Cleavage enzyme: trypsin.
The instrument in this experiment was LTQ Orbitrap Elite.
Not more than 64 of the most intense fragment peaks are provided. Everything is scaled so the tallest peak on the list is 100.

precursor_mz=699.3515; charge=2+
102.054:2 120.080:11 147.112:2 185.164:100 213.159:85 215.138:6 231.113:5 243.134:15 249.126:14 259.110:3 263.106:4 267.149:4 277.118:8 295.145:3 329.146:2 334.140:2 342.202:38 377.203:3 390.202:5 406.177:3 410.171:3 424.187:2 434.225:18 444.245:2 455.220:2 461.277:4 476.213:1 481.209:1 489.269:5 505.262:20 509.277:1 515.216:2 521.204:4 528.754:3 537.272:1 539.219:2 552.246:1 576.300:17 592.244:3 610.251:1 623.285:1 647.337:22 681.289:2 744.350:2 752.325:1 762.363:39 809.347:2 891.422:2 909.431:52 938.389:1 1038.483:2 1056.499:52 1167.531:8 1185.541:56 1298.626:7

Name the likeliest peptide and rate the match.
VLEFFDAAAGETK
Probability correct: 99%

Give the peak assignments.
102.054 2 imm. E
120.080 11 imm. F
147.112 2 y1
185.164 100 a2
213.159 85 b2
215.138 6 int. LE-CO
231.113 5 ?
243.134 15 int. LE
249.126 14 ?
259.110 3 int. EF-H2O
263.106 4 ?
267.149 4 int. FF-CO
277.118 8 int. EF
295.145 3 int. FF
329.146 2 int. DAAA
334.140 2 int. FDA
342.202 38 b3
377.203 3 y3
390.202 5 int. LEF
406.177 3 int. EFF-H2O
410.171 3 int. FFD
424.187 2 int. EFF
434.225 18 y4
444.245 2 ?
455.220 2 y9++
461.277 4 a4
476.213 1 ?
481.209 1 int. FFDA
489.269 5 b4
505.262 20 y5
509.277 1 ?
515.216 2 ?
521.204 4 ?
528.754 3 y10++
537.272 1 int. LEFF
539.219 2 ?
552.246 1 ?
576.300 17 y6
592.244 3 ?
610.251 1 ?
623.285 1 ?
647.337 22 y7
681.289 2 ?
744.350 2 y8-H2O
752.325 1 ?
762.363 39 y8
809.347 2 ?
891.422 2 y9-H2O
909.431 52 y9
938.389 1 ?
1038.483 2 y10-H2O
1056.499 52 y10
1167.531 8 y11-H2O
1185.541 56 y11
1298.626 7 y12

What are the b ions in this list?
b2, b3 and b4.